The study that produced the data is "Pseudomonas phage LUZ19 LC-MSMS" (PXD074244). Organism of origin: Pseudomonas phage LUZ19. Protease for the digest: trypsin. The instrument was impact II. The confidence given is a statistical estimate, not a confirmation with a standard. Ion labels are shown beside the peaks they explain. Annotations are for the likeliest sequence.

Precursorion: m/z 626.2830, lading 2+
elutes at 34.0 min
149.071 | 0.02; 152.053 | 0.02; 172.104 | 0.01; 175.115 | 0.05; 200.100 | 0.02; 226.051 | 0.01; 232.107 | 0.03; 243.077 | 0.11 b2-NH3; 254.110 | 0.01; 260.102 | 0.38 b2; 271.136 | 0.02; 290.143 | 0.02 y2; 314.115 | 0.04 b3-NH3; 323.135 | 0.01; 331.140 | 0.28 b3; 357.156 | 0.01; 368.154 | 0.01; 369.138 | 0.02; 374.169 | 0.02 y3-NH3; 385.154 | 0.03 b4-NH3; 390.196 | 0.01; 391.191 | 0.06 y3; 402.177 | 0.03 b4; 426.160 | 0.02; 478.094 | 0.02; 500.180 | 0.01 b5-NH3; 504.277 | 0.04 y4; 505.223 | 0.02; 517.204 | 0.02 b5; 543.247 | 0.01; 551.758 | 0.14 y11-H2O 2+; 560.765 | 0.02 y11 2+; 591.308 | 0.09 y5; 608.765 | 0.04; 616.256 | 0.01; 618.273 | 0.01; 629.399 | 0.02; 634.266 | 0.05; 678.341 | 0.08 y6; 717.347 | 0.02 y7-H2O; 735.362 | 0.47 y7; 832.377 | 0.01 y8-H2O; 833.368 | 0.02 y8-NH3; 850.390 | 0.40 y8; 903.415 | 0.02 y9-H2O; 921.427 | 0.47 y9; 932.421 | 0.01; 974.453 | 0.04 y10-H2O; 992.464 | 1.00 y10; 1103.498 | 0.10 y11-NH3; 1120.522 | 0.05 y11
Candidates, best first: {"MQAAN(deam)GSSLTDR": "very strong"}
Share of listed intensity explained: 89%
Bonds covered: 10 of 11
Protein: Internal virion protein (gp36, A9J7C3)
Taxon: Pseudomonas phage
Precursor neutral mass: 1250.551 Da